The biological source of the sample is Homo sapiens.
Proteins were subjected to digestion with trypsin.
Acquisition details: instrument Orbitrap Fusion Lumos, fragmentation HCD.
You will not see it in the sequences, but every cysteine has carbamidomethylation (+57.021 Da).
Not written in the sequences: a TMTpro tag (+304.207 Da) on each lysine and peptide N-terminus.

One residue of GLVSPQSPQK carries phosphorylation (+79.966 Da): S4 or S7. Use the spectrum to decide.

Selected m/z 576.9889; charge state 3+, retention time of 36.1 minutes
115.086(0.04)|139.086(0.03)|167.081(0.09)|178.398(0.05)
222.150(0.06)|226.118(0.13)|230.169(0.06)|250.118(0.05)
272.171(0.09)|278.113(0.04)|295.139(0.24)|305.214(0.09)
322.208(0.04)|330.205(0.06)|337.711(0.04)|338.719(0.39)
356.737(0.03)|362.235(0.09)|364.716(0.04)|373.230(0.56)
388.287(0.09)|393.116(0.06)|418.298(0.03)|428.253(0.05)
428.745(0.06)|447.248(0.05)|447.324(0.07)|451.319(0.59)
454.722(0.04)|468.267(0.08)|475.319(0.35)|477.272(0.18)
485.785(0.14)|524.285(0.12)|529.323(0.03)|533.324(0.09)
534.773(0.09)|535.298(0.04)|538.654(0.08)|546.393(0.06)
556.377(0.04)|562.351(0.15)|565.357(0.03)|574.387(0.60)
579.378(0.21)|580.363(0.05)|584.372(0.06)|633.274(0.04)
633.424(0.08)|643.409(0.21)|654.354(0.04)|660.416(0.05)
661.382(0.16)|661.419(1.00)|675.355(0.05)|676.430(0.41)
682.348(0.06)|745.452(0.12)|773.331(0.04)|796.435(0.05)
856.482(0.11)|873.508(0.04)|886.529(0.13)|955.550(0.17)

The site is S7, that is, GLVSPQS(+79.97)PQK. Supporting ion data: y6^2 at 534.773, b4 at 661.419 and b6 at 886.529. Fit: S7, not S4.

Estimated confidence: 0.99
Fragment matches: {"451.319": "y1", "579.378": "y2", "676.430": "y3", "338.719": "y3^2", "534.773": "y6^2", "362.235": "b1", "475.319": "b2", "574.387": "b3", "661.419": "b4", "886.529": "b6", "562.351": "y2-NH3", "330.205": "y3-NH3^2", "745.452": "y4-H3PO4", "373.230": "y4-H3PO4^2", "873.508": "y5-H3PO4", "485.785": "y6-H3PO4^2", "675.355": "y9-H2O^2", "556.377": "b3-H2O", "643.409": "b4-H2O", "955.550": "b7-H3PO4", "447.324": "a2", "546.393": "a3", "633.424": "a4", "226.118": "int PQ", "393.116": "int PQS(+79.97)", "305.214": "cleaved tag"}